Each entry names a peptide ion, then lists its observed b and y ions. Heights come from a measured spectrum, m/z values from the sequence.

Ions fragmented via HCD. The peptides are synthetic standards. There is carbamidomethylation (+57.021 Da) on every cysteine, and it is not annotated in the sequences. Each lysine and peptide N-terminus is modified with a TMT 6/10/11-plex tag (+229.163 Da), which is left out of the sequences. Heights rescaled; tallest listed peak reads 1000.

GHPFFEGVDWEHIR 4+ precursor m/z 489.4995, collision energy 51
424.251 <1000> b2+;
287.192 <590> b1+;
425.262 <370> y3+;
175.119 <340> y1+;
288.203 <200> y2+;
554.305 <100> y4+;
740.384 <90> y5+;
212.629 <70> b2++;
334.690 <60> b4++;
213.135 <50> y3++;
261.155 <50> b3++;
668.372 <40> b4+;
855.411 <30> y6+;
521.303 <20> b3+;
1011.501 <10> y8+

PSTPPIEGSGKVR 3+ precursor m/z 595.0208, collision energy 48
515.303 <1000> b3+;
175.119 <500> y1+;
414.255 <350> b2+;
586.353 <200> y9++;
832.520 <180> y6+;
416.764 <150> y6++;
1171.700 <140> y9+;
634.880 <130> y10++;
1268.752 <110> y10+;
961.563 <100> y7+;
1074.647 <60> y8+;
274.187 <50> y2+;
775.499 <40> y5+;
388.253 <20> y5++

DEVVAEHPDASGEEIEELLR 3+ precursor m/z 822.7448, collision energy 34
872.456 <1000> b6+;
1457.712 <417> y13+;
505.261 <375> b7++;
743.414 <365> b5+;
672.377 <292> b4+;
611.301 <260> b9++;
729.360 <229> y13++;
1245.632 <229> y11+;
573.308 <208> b3+;
1009.515 <188> b7+;
1174.595 <167> y10+;
1087.563 <156> y9+;
175.119 <125> y1+;
1360.659 <125> y12+;
847.889 <115> b14++;
901.499 <115> y7+;
474.240 <104> b2+;
530.330 <94> y4+;
646.820 <83> b10++;
772.456 <83> y6+;
401.287 <73> y3+;
659.372 <73> y5+;
783.368 <73> b13++;
797.889 <73> y14++;
345.197 <62> b1+;
690.336 <52> b11++;
1033.474 <52> b17++;
1030.542 <42> y8+;
553.788 <31> b8++;
968.952 <31> b16++;
288.203 <21> y2+;
718.846 <21> b12++;
904.431 <21> b15++;
947.463 <10> y17++;
1090.016 <10> b18++

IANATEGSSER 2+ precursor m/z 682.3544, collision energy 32
1021.454 <1000> y10+;
175.119 <880> y1+;
343.254 <680> b1+;
535.247 <430> y5+;
829.462 <430> b6+;
950.417 <380> y9+;
1189.590 <370> b10+;
414.291 <330> b2+;
528.334 <280> b3+;
599.371 <230> b4+;
973.515 <230> b8+;
765.337 <180> y7+;
700.419 <150> b5+;
836.374 <130> y8+;
1060.547 <110> b9+;
886.483 <90> b7+

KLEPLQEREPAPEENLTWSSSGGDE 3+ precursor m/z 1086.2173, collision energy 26
875.517 <1000> b11++;
638.226 <690> y7+;
824.306 <460> y8+;
1166.649 <460> b16++;
1217.173 <460> b17++;
464.162 <350> y5+;
551.194 <350> y6+;
791.472 <340> b9++;
1310.213 <290> b18++;
415.281 <270> b3++;
925.353 <270> y9+;
1053.086 <190> b14++;
1110.107 <190> b15++;
988.565 <170> b13++;
377.130 <160> y4+;
263.087 <140> y2+;
584.379 <110> b6++;
726.951 <100> b8++;
829.555 <90> b3+;
520.349 <80> b5++;
1507.618 <80> y14+;
648.900 <70> b7++;
148.060 <60> y1+;
320.109 <50> y3+;
839.998 <50> b10++;
1397.245 <50> b20++;
1281.523 <40> y12+;
350.760 <30> b2++